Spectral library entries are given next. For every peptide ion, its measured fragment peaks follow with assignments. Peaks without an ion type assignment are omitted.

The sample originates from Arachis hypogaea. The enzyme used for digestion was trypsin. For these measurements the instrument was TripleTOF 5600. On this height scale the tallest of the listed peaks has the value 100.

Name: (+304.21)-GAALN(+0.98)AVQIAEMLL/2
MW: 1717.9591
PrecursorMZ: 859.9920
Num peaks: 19
185.128 9 internal AL
201.086 14 internal AE
217.137 8 internal ML-CO
228.135 16 internal VQ
245.132 8 internal ML
314.167 10 internal IAE
332.125 7 internal AEM
433.264 8 b2
442.224 11 internal QIAE
504.314 10 b3
617.387 27 b4
732.417 22 b5
803.452 61 b6
902.525 52 b7
1030.573 100 b8
1143.656 11 b9
1214.694 35 b10
1343.735 14 b11
1474.782 6 b12
Confidence in the match: firm, 99%

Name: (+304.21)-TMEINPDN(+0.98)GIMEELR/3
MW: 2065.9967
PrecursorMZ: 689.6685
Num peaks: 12
175.119 49 y1
288.201 44 y2
305.207 62 cleaved tag
406.259 40 b1
537.292 30 b2
666.331 100 b3
677.334 47 y5
847.423 46 y7
893.459 42 b5
962.458 67 y8
1077.474 38 y9
1174.551 50 y10
Confidence in the match: firm, 98%

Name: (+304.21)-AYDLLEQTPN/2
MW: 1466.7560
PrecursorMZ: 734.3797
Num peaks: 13
133.059 5 y1
213.084 13 y2-NH3
230.114 100 y2
331.160 10 y3
376.247 24 b1
654.338 35 b3
739.424 5 a4
767.419 39 b4
880.507 33 b5
1009.532 29 b6
1137.608 14 b7
1220.628 13 b8-H2O
1238.669 9 b8
Confidence in the match: firm, 99%